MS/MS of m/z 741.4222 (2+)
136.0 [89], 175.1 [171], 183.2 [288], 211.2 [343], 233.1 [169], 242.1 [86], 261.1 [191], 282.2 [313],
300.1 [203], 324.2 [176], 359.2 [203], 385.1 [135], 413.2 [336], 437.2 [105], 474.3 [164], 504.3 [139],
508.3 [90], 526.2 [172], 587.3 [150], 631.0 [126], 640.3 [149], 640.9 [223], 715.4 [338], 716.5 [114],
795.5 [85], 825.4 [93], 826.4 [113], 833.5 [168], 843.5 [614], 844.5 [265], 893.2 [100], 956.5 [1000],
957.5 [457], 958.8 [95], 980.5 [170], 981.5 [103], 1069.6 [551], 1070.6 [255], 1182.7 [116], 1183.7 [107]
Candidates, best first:
1. DSPLLLQQIDALR (99%)
Mods: none
Molecular formula: C65H112N18O21
Precursor mass error: +3.3 ppm
Cleavages seen: 9 of 12
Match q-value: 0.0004
Precursor neutral mass: 1480.830 Da
Peak identities: 359.2 y3 | 474.3 y4 | 587.3 y5 | 715.4 y6 | 843.5 y7 | 956.5 y8 | 1069.6 y9 | 1182.7 y10 | 640.3 y11^2+ | 300.1 b3 | 413.2 b4 | 526.2 b5 | 825.4 y7-H2O | 826.4 y7-NH3 | 282.2 b3-H2O | 508.3 b5-H2O | 385.1 a4 | 175.1 y1 or a2 | 716.5 y6 M+1 | 844.5 y7 M+1 | 957.5 y8 M+1 | 1070.6 y9 M+1 | 1183.7 y10 M+1

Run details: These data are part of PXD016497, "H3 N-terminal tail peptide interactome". This sample is of Xenopus laevis origin. Digest: trypsin. Run on Orbitrap Fusion, fragmented with HCD. Fragment m/z values are accurate only to about 0.5.